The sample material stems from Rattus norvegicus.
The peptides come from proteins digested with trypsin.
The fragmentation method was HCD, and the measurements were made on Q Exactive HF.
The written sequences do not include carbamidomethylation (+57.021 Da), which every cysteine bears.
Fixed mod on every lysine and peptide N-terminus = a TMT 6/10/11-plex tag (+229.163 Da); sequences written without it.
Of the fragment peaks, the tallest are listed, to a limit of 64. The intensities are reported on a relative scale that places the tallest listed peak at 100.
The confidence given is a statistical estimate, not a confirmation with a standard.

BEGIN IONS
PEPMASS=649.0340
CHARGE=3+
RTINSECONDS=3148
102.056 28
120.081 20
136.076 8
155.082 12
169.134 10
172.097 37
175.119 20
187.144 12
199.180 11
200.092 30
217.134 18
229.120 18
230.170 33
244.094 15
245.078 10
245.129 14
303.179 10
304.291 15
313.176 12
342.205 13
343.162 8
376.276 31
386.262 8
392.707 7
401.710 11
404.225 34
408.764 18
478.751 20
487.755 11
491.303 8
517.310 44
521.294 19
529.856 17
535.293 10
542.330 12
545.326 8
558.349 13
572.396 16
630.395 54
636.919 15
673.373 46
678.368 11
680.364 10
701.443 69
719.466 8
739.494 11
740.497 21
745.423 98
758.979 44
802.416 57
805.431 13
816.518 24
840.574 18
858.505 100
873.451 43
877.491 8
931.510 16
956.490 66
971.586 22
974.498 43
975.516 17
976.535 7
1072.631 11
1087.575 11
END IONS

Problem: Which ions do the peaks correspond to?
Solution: 858.505 y7 | 745.423 y6 | 956.490 b8-H2O | 802.416 b6 | 630.395 y5 | 673.373 b5 | 517.310 y4 | 873.451 b7 | 974.498 b8 | 404.225 y3 | 230.170 whole tag | 102.056 immonium E | 971.586 y8 | 175.119 y1 | 229.120 internal-ID | 558.349 b4 | 342.205 internal-IID | 1087.575 b9 | 1072.631 y9 | 245.078 internal-DE | 303.179 y2

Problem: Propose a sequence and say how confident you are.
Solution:
* GIGTDEATIIDIITQR - 99%

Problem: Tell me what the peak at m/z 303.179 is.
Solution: The peak at m/z 303.179 is y2: the last 2 residues (QR), charge 1+.

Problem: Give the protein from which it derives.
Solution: Annexin A6 (Anxa6, P48037), residues 378 to 393; the same sequence is also encoded elsewhere (other genes: 1).